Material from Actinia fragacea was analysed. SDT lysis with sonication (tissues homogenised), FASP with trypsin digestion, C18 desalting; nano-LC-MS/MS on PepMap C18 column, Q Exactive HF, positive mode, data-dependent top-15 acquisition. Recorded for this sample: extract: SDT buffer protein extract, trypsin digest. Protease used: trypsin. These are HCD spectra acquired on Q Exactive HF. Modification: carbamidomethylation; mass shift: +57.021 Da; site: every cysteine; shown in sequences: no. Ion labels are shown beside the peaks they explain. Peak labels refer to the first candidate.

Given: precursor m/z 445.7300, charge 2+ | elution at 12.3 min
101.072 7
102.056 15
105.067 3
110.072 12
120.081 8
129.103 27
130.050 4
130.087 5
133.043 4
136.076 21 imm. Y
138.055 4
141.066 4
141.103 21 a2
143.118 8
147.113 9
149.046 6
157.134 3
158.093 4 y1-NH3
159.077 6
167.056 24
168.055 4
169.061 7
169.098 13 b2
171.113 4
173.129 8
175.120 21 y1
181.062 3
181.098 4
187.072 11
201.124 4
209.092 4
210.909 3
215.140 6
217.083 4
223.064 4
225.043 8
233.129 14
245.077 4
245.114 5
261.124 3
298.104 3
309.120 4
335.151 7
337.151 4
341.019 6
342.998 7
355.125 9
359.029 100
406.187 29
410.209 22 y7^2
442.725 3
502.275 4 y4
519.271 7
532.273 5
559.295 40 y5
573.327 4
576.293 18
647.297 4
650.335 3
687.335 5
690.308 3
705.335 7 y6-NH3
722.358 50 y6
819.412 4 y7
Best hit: APYGNVNR, 0.98
Formula: C38H59N13O12
Theoretical neutral mass: 889.4406 Da
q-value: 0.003
Neutral mass: 889.445 Da
Stretches of unproven order: N5-N7